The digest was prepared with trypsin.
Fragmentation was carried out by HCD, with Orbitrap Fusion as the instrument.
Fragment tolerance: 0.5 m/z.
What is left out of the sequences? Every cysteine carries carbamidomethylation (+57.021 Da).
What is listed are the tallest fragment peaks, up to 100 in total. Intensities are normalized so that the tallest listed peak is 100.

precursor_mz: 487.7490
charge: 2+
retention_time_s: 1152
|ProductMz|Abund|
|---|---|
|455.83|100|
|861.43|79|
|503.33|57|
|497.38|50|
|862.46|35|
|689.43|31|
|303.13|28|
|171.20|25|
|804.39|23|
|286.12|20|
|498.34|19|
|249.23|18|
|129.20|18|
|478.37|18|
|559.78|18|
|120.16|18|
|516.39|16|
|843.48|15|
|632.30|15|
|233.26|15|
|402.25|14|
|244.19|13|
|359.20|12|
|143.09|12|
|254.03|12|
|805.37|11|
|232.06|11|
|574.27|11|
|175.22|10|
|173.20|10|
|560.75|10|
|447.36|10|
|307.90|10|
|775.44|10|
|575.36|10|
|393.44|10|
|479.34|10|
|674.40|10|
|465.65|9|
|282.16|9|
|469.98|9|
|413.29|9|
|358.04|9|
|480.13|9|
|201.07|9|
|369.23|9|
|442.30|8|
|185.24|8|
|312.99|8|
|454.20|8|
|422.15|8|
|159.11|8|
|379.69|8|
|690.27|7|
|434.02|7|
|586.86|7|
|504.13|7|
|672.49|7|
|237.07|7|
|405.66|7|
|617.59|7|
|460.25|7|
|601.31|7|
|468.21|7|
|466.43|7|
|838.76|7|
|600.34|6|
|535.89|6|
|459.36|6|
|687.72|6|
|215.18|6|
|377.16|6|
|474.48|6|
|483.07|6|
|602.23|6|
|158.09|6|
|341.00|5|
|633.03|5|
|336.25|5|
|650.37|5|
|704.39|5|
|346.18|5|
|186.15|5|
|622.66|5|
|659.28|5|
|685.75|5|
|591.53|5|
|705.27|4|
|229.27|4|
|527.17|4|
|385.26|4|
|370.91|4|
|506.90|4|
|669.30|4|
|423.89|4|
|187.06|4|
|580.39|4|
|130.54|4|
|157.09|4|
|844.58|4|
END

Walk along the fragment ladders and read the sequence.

Neutral precursor mass: 973.483 Da, from m/z 487.7490 at charge 2+.

y series, reading in from the C-terminus, initial value water plus a proton (19.018):
y1 175.22: +156.20 = R
y2 232.06: +56.84 = G
y3 303.13: +71.07 = A
y4 402.25: +99.12 = V
y5 503.33: +101.08 = T
y6 632.30: +128.97 = E
y7 689.43: +57.13 = G
y8 804.39: +114.96 = D
y9 861.43: +57.04 = G
Beyond the last y ion, up to the whole peptide (MH+): 113.06 = L/I

b ions in order from the N-terminus, measured from a proton (1.007):
b2 171.20: +170.19 = perhaps A + V, or G + L/I (order unknown)
b3 286.12: +114.92 = D

Spectrum assigned to IGDGETVAGR (calc. 973.483 Da). Note that the steps do not separate L from I.

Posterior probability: 0.99
Fragment assignments: 175.22 -> y1, 232.06 -> y2, 303.13 -> y3, 402.25 -> y4, 503.33 -> y5, 632.30 -> y6, 689.43 -> y7, 804.39 -> y8, 861.43 -> y9, 171.20 -> b2, 286.12 -> b3, 157.09 -> y1-H2O, 158.09 -> y1-NH3, 215.18 -> y2-NH3, 385.26 -> y4-NH3, 454.20 -> b5-H2O, 143.09 -> a2, 690.27 -> y7 M+1, 805.37 -> y8 M+1, 862.46 -> y9 M+1